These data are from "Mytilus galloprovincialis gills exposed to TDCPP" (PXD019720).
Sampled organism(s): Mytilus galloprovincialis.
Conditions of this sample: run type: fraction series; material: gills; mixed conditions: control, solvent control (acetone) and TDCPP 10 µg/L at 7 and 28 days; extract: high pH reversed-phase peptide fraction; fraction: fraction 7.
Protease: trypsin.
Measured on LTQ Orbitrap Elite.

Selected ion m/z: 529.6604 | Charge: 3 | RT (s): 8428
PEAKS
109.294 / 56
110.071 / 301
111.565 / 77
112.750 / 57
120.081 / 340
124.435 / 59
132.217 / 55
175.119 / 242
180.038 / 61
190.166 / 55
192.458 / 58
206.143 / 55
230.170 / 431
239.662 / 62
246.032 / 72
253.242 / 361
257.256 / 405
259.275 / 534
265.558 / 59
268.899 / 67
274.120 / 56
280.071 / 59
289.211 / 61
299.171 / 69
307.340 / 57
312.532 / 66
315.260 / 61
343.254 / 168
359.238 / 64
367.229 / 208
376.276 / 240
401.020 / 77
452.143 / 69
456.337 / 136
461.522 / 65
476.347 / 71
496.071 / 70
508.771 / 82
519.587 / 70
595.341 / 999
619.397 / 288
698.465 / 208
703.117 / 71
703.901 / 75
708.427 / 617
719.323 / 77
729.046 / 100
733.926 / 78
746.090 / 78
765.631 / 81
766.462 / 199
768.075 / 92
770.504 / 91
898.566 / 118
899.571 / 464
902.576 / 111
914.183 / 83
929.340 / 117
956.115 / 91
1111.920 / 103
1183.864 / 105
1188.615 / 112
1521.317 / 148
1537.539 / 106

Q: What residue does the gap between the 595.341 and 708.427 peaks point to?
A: The separation is 113.086, consistent with leucine or isoleucine (L/I) at residue mass 113.084.

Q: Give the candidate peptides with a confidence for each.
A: (+229.16)-HLDLIFGSVK(+229.16)
ID confidence: 0.99

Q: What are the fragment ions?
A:
| m/z | ion |
|---|---|
| 376.276 | y1 |
| 619.397 | y4 |
| 766.462 | y5 |
| 367.229 | b1 |
| 595.341 | b3 |
| 708.427 | b4 |
| 110.071 | Imm-H |
| 120.081 | Imm-F |
| 230.170 | cleaved tag |

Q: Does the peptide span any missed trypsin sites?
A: None present.

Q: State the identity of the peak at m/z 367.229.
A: The ion at m/z 367.229 is b1, corresponding to the first residue (H), charge 1+.

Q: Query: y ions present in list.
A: y1, y4 and y5.

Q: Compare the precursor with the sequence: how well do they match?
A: The expected m/z is 529.6605, making the error -0.2 ppm.